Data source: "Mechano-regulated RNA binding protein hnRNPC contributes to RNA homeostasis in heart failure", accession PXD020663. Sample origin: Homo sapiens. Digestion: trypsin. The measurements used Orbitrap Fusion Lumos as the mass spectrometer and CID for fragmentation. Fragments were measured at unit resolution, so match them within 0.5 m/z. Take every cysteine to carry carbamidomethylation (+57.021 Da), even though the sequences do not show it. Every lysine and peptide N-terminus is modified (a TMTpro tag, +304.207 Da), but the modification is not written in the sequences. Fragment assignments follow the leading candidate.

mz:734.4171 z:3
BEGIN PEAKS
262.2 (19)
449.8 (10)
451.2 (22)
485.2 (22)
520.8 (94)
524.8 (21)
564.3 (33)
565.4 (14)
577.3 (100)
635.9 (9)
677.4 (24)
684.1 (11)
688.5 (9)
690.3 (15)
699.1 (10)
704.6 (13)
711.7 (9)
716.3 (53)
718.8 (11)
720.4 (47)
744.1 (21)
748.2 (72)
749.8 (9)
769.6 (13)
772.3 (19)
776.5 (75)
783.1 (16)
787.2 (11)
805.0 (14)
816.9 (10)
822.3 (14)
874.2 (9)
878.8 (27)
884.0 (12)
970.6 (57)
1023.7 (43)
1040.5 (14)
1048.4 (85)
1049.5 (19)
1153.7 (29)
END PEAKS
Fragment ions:
y2 +SR: 262.2
y7: 822.3
y9 +PE: 1048.4
y9++: 524.8
b5++: 449.8
b6++ +A: 485.2
b7 +A: 1040.5
b7++: 520.8
b8 +I: 1153.7
b8++: 577.3
b10++ +PE: 690.3
b11++ +G: 718.8
b12++ +Q: 783.1
b15++ +FID: 970.6
b7-NH3: 1023.7
y9 isotope: 1049.5
Proposed sequence: RILNPAAIPEGQFIDSR
Certainty: very strong
Modifications: only the fixed ones; Elemental formula: C92[13C]7H162N26[15N]2O28; Precursor mass error: +0.3 ppm; Intensity explained: 51%; Bond coverage: 8 of 16; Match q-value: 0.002; Species: Homo sapiens; Specificity: one end was not made by the enzyme